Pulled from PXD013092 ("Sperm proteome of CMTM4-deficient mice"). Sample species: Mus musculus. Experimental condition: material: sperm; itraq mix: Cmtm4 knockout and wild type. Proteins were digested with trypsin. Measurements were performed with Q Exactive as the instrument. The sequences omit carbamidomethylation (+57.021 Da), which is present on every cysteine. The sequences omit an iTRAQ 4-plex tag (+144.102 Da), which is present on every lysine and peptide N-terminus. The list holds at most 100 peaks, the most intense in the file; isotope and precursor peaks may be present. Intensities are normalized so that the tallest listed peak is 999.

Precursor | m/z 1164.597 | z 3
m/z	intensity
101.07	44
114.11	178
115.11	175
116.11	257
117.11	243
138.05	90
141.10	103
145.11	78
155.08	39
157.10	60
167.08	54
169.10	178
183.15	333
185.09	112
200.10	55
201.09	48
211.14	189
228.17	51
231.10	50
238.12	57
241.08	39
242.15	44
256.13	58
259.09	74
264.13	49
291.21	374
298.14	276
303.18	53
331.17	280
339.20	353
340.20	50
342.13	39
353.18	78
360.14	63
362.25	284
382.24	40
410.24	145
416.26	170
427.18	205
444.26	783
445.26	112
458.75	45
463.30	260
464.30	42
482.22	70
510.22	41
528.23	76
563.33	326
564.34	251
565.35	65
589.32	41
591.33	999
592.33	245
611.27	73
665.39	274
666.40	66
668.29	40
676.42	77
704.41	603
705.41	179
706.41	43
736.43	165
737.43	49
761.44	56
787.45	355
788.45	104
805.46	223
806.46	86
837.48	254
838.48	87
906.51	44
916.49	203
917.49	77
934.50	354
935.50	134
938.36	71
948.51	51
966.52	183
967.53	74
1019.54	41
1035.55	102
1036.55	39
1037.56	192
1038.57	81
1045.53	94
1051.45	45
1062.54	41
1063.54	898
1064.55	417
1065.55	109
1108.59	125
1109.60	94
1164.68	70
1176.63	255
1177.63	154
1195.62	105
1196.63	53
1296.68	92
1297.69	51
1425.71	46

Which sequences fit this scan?
* GELFLTEEIPIQAPSPAEETSAAETATTTAK	0.99

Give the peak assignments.
m/z 101.07: immonium Q
m/z 114.11: reporter ion
m/z 115.11: reporter ion
m/z 116.11: reporter ion
m/z 117.11: reporter ion
m/z 141.10: int. AP-28
m/z 145.11: whole tag
m/z 157.10: int. PS-28
m/z 167.08: int. PS-18
m/z 169.10: int. AP
m/z 183.15: int. IP-28
m/z 185.09: int. PS
m/z 200.10: int. QA
m/z 201.09: int. AE
m/z 211.14: int. IP
m/z 231.10: int. TE
m/z 238.12: int. APS-18
m/z 241.08: int. EE-18
m/z 242.15: int. IQ
m/z 256.13: int. APS
m/z 259.09: int. EE
m/z 291.21: y1
m/z 298.14: int. PAE
m/z 303.18: a2
m/z 331.17: b2
m/z 339.20: int. PIQ
m/z 340.20: int. PIQ iso1
m/z 342.13: int. TEE-18
m/z 353.18: int. APSP
m/z 360.14: int. TEE
m/z 362.25: y2
m/z 410.24: y7-18^2+
m/z 416.26: a3
m/z 427.18: int. PAEE
m/z 444.26: b3
m/z 445.26: b3 iso1
m/z 463.30: y3
m/z 464.30: y3 iso1
m/z 482.22: int. PSPAE
m/z 528.23: int. PAEET
m/z 563.33: a4
m/z 564.34: y4
m/z 565.35: y4 iso1
m/z 591.33: b4
m/z 592.33: b4 iso1
m/z 611.27: int. PSPAEE
m/z 665.39: y5
m/z 666.40: y5 iso1
m/z 676.42: a5
m/z 704.41: b5
m/z 705.41: b5 iso1
m/z 706.41: b5 iso2
m/z 736.43: y6
m/z 737.43: y6 iso1
m/z 787.45: b6-18
m/z 788.45: b6-18 iso1
m/z 805.46: b6
m/z 806.46: b6 iso1
m/z 837.48: y7
m/z 838.48: y7 iso1
m/z 906.51: a7
m/z 916.49: b7-18
m/z 917.49: b7-18 iso1
m/z 934.50: b7
m/z 935.50: b7 iso1
m/z 948.51: y8-18
m/z 966.52: y8
m/z 967.53: y8 iso1
m/z 1019.54: y9-18
m/z 1035.55: a8
m/z 1036.55: a8 iso1
m/z 1037.56: y9
m/z 1038.57: y9 iso1
m/z 1045.53: b8-18
m/z 1063.54: b8
m/z 1064.55: b8 iso1
m/z 1065.55: b8 iso2
m/z 1108.59: y10
m/z 1109.60: y10 iso1
m/z 1176.63: b9
m/z 1177.63: b9 iso1
m/z 1195.62: y11
m/z 1196.63: y11 iso1
m/z 1296.68: y12
m/z 1297.69: y12 iso1
m/z 1425.71: y13